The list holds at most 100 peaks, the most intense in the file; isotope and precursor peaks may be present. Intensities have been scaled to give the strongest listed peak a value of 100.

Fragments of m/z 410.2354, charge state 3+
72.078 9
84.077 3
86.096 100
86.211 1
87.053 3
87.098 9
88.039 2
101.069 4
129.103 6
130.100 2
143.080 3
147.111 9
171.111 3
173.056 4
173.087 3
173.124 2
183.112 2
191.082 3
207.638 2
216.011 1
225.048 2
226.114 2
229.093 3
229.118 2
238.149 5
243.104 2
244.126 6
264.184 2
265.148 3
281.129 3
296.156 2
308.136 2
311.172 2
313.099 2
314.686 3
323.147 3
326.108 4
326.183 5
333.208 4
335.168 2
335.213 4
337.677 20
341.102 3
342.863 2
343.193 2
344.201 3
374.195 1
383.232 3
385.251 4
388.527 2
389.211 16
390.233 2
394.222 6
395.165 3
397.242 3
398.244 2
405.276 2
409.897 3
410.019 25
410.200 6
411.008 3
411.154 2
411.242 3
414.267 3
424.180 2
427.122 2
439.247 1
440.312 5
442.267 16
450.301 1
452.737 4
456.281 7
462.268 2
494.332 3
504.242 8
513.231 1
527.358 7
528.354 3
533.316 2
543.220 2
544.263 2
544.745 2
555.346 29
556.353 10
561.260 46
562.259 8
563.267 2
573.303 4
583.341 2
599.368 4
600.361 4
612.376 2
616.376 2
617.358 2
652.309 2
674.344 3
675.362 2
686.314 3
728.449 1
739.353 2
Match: DKVVILGDGNAK
Reliability: near certain, 99%
Other possibilities: none
Modified residues: none
Elemental formula: C53H93N15O18
Share of listed intensity explained: 58%
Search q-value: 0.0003
Residues the ladder does not order: D1-K2, G9-A11
Fragment assignments:
72.08	imm V
86.10	imm L/I
87.10	imm L/I isotope
88.04	a1
129.10	y1-H2O
147.11	y1
171.11	int. LG
173.06	int. GD
226.11	b2-H2O
244.13	b2
281.13	y6++
337.68	y7++
343.19	b3
389.21	y4
394.22	y8++
414.27	a4
442.27	b4
504.24	y5
555.35	b5
556.35	b5 isotope
561.26	y6
562.26	y6 isotope
563.27	y6 2nd isotope
674.34	y7

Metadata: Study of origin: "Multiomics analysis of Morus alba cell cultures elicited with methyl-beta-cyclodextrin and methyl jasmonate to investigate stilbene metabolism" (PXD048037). Sample: Morus alba. Morus alba cell suspension cultures were elicited with methyl-beta-cyclodextrin plus methyl jasmonate to study stilbene biosynthesis. Elicited and control cultures were sampled over a time course, and label-free proteomics was run at 24, 48 and 72 hours alongside RNA-seq used to reannotate the genome. Sample conditions: material: suspension culture cells; extract: total protein, phenol extraction, tryptic digest. Cleaved with trypsin. How were the spectra acquired? On 6550 iFunnel Q-TOF LC/MS, using CID.